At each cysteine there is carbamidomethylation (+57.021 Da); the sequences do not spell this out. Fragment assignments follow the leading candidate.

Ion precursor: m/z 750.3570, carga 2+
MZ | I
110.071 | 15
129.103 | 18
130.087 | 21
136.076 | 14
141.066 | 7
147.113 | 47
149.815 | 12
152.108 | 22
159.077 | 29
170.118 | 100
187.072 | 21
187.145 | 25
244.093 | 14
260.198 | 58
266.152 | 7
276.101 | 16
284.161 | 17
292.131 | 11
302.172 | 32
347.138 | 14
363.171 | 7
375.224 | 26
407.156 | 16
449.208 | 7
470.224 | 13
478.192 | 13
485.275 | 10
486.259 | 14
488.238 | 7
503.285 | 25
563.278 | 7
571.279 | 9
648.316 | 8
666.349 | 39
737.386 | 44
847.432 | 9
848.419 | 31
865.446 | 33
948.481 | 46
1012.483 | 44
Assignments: 129.103 -> y1-H2O, 130.087 -> y1-NH3, 136.076 -> imm(Y), 147.113 -> y1, 159.077 -> a2, 187.072 -> b2, 244.093 -> int(QD), 260.198 -> y2, 276.101 -> int(M(+15.99)Q), 284.161 -> int(SK(+86.04)-H2O), 292.131 -> int(YQ), 302.172 -> int(SK(+86.04)), 347.138 -> int(M(+15.99)QA), 375.224 -> y3, 407.156 -> int(YQD), 449.208 -> int(SK(+86.04)M(+15.99)), 470.224 -> b4-H2O, 478.192 -> int(AYQD), 485.275 -> y4-H2O, 486.259 -> y4-NH3, 488.238 -> b4, 503.285 -> y4, 648.316 -> y10-H2O++, 666.349 -> y5, 737.386 -> y6, 847.432 -> y7-H2O, 848.419 -> y7-NH3, 865.446 -> y7, 948.481 -> y8-CH4SO, 1012.483 -> y8
Assignment: DASK(+86.04)M(+15.99)QAYQDIK
Reliability: 90%
Chemical formula: C63H102N16O24S | Calculated monoisotopic mass: 1498.6974 Da | Precursor mass error: +1.4 ppm | Explained intensity: 77% | Bonds covered: 9 of 11 | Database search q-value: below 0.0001 | Neutral mass: 1498.699 Da | Order not fixed by the main ion series: D1-A2, S3-K4

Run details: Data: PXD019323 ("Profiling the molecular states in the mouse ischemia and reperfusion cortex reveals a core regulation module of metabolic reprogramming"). The sample derives from Mus musculus. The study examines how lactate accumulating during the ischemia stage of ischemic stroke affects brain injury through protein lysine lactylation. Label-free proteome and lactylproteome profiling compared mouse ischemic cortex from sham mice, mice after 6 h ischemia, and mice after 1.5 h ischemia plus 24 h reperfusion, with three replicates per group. Protein cleavage by trypsin. Acquired on Q Exactive Plus with HCD.